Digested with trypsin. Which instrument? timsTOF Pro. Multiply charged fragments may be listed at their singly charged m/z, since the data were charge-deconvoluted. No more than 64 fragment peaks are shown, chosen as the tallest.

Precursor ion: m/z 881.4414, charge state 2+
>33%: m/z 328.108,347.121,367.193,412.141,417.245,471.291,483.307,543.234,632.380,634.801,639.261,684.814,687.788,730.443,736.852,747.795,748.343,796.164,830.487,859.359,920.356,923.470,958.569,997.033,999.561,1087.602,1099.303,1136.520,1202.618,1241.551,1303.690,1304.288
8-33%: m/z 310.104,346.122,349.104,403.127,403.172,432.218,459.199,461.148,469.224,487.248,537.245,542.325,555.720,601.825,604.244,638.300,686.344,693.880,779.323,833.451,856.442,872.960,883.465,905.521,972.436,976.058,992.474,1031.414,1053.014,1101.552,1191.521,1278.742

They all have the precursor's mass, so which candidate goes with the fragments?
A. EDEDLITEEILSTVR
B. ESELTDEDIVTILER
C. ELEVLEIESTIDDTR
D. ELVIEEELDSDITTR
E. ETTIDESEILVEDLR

It's B: ESELTDEDIVTILER.

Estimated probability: 99%
Labelled peaks: [(417.245, "y3 +LER"), (730.443, "y6 +VTI"), (958.569, "y8 +DI"), (1087.602, "y9 +E"), (1202.618, "y10 +D"), (601.825, "y10++"), (1303.690, "y11 +T"), (346.122, "b3 +ESE"), (328.108, "b3-H2O"), (461.148, "int(TDED)")]